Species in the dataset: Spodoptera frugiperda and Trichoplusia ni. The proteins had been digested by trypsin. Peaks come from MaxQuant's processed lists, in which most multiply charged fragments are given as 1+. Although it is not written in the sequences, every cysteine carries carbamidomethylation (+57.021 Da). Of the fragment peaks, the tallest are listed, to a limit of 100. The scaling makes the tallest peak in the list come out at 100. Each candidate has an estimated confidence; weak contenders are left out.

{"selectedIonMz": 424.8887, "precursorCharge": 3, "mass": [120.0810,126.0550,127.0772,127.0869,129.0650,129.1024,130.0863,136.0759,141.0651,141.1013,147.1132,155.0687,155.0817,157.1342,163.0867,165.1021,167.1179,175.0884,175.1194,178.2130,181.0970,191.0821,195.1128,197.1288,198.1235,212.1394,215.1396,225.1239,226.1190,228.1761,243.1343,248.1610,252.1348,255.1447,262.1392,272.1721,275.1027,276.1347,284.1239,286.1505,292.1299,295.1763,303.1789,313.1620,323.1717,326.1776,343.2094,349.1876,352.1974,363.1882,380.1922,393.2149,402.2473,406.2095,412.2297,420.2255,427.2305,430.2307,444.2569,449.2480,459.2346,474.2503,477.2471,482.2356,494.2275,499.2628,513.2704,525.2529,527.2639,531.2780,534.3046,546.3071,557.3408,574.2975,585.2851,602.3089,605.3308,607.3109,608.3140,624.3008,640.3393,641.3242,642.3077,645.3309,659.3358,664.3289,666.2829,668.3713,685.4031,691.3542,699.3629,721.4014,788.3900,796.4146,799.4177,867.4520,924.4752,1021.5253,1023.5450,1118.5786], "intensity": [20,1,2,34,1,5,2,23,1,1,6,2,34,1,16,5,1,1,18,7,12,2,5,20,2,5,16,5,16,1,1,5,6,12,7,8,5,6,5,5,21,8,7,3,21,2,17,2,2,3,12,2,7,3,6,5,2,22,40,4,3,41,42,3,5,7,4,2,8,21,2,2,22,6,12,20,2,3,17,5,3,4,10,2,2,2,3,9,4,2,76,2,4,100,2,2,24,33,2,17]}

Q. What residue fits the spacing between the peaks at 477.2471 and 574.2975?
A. The spacing of 97.0504 matches proline (P), whose residue mass is 97.0528.

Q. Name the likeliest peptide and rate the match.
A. GPPPGAPPQMAPR (99%)

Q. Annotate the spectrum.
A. y7 (796.4146), y6 (699.3629), b6 (477.2471), y4 (474.2503), a2 (127.0869), b2 (155.0817), y10 (1021.5253), y9 (924.4752), PPQ internal (323.1717), y5 (602.3089), y1 (175.1194), y11 (1118.5786), y12^2+ (608.3140), y3 (343.2094), PQ internal (226.1190), y5-17 (585.2851), y2-17 (255.1447), y2 (272.1721), b3 (252.1348), b7 (574.2975), PPPGA internal (420.2255), PP internal (195.1128), a6 (449.2480), b5 (406.2095), b6-18 (459.2346), b4 (349.1876), PQ-28 internal (198.1235), y8 (867.4520), PPQMA internal (525.2529), b9 (799.4177), a7 (546.3071), GA internal (129.0650), PP-28 internal (167.1179)

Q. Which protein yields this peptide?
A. RNA-binding protein 4.1-like isoform X1 (LOC113504925, A0A7E5WR67, Trichoplusia ni), residues 129 to 141.

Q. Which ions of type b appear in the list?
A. b2, b3, b4, b5, b6, b7 and b9.

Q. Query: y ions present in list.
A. y1, y2, y3, y4, y5, y6, y7, y8, y9, y10, y11 and y12.

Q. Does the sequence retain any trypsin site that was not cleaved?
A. Zero missed sites.